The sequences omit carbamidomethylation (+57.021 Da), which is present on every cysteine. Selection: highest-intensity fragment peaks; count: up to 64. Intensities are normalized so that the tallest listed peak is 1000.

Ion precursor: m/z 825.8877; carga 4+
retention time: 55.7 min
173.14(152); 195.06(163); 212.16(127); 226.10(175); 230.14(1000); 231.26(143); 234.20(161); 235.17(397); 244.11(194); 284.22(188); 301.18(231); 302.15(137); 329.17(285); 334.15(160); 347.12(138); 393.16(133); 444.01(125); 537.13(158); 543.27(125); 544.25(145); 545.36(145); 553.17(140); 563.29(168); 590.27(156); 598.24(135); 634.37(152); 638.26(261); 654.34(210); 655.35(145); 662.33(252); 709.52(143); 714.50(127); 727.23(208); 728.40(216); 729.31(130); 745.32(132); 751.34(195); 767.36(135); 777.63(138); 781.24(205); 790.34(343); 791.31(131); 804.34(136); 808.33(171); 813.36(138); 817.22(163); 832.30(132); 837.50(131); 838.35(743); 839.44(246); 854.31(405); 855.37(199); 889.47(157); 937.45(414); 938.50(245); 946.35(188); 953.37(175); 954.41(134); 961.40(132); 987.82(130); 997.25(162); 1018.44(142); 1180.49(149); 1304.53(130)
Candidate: TQVPHVYTM(ox)SPTKEEM(ox)TQNEVSITCMVK
P(correct): 0.45
Lower-ranked matches: TQVPHVYTM(ox)SPTKEEMTQNEVSITCM(ox)VK, 0.45; TQVPHVYTMSPTKEEM(ox)TQNEVSITCM(ox)VK, 0.10
Positional isomers that this scan does not fully resolve.
Fragment ions, taking the likeliest candidate: 212.16 is b2-H2O, 230.14 is b2, 301.18 is a3, 329.17 is b3, 537.13 is y4, 563.29 is b5, 634.37 is a6, 638.26 is y5, 662.33 is b6, 751.34 is y6, 808.33 is b14++ or b7-NH3, 838.35 is y7, 839.44 is y7 13C, 937.45 is y8, 938.50 is y8 13C, 946.35 is b16++, 997.25 is b17++, 1180.49 is y10

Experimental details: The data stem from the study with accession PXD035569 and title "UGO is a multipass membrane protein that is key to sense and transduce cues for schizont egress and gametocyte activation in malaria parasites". Sample organism: Plasmodium berghei ANKA. Sample conditions: strain: ANKA; material: purified gametocytes; extract: co-immunoprecipitation, on-bead trypsin digest. Digest: trypsin. Mass spectrometer used: Orbitrap Fusion Lumos. Fragments were measured at unit resolution, so match them within 0.5 m/z.